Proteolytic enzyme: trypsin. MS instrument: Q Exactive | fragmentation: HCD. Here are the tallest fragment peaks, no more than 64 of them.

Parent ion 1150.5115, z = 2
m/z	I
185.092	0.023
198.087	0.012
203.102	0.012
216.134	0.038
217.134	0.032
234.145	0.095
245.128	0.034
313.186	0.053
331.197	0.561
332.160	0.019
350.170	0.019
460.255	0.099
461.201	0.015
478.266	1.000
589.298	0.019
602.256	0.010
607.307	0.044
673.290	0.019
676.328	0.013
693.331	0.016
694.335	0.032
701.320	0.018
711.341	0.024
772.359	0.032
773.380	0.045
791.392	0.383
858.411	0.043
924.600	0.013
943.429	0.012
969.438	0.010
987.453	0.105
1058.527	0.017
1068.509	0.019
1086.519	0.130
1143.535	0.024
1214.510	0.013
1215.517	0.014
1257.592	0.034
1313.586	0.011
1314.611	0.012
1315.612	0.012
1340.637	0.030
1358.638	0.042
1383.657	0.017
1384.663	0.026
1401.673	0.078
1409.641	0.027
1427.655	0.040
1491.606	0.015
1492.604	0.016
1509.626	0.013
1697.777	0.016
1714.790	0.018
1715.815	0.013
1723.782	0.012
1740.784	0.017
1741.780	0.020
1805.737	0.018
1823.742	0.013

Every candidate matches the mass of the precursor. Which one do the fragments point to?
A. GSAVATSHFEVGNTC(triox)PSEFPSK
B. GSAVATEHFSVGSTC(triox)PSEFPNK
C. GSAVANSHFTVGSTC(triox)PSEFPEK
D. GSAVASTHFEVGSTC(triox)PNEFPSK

Answer: A

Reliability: 90%
Fragment annotation: y4 at 478.266, y3 at 331.197, y7 at 791.392, b11 at 1086.519, b10 at 987.453, y4-18 at 460.255, y2 at 234.145, y3-18 at 313.186, y7-18 at 773.380, y5 at 607.307, b9 at 858.411, b14 at 1358.638, y2-18 at 216.134, int FP at 245.128, b13 at 1257.592, y6 at 694.335, int FP-28 at 217.134, b12 at 1143.535, b8 at 711.341, int PS at 185.092, int FPS at 332.160, b11-18 at 1068.509, y5-18 at 589.298, b18-17 at 1805.737, a11 at 1058.527, b15-17 at 1492.604, b8-18 at 693.331, int PSEF at 461.201, b15-18 at 1491.606, y11 isotope at 1215.517, y11 at 1214.510, b15 at 1509.626, y6-18 at 676.328, b3-18 at 198.087, b10-18 at 969.438